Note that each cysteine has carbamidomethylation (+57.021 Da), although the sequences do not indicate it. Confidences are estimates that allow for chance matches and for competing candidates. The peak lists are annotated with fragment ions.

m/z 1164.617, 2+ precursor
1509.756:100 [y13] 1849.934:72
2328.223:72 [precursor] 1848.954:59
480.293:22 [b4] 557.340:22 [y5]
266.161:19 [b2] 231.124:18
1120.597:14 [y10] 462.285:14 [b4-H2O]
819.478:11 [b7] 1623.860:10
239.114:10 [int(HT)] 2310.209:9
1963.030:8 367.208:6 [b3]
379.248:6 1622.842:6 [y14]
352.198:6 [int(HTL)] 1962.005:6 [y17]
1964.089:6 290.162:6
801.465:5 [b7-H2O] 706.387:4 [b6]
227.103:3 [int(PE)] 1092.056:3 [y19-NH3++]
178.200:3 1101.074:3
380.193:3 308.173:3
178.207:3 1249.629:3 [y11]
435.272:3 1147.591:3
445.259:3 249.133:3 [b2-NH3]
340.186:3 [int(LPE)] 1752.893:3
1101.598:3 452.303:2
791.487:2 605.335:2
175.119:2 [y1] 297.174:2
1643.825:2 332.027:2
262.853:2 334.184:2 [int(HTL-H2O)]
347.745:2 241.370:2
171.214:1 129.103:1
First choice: KHTLPELPYEYSALEPVVSR, 0.90
Monoisotopic mass: 2327.2161 Da; Source protein: Superoxide dismutase (LOC113508859, A0A7E5X3N0); Organism: Trichoplusia ni; Peptide ends: one end was not made by the enzyme; Stretches of unproven order: K1-H2, P5-E6, P8-Y9, Y11-E15, P16-S19

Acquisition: Species in the dataset: Spodoptera frugiperda and Trichoplusia ni. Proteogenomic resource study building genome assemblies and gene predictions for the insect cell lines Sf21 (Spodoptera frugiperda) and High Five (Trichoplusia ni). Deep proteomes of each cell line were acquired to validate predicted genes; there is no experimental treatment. The sample: strain: High Five; material: cells; extract: tryptic peptides, high pH reversed-phase prefractionated; method: MaxQuant Andromeda peak list, HCD FTMS. Digestion was done with trypsin. Note that fragments of known charge are reported as if singly charged.